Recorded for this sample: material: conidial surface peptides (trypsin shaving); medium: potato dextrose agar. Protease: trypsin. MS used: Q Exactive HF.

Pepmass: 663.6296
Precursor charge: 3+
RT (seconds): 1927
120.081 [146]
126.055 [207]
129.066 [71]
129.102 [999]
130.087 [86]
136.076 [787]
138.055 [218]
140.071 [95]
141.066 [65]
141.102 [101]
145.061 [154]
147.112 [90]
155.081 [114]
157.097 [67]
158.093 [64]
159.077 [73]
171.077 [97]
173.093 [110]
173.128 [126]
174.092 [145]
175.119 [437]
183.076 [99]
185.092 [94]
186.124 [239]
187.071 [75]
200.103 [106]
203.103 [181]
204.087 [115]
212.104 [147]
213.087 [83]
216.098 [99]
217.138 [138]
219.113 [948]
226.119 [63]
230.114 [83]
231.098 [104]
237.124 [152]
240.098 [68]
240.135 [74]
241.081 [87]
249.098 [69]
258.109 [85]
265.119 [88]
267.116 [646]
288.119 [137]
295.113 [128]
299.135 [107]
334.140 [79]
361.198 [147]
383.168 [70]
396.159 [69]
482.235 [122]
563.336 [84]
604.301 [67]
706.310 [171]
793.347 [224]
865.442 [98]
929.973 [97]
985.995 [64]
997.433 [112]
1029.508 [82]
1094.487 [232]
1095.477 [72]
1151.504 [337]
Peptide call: YMTEGAGKGPGFSGSGSQDR
Confidence: 90%
Precursor mass error: -1.2 ppm
Explained intensity: 36%
Bonds covered: 8 of 19
Observed mass: 1987.867 Da
Stretches of unproven order: Y1-M2, E4-K8, G11-F12, G14-D19
Fragment assignments:
175.119,y1 +R
706.310,y7
793.347,y8 +S
997.433,y10 +GF
1094.487,y11 +P
1151.504,y12 +G
295.113,b2 +YM
396.159,b3 +T
158.093,y1-17
267.116,a2
212.104,int(GPG)
240.098,int(EGA-18)
258.109,int(EGA)
288.119,int(TEG)
120.081,Imm-F
136.076,Imm-Y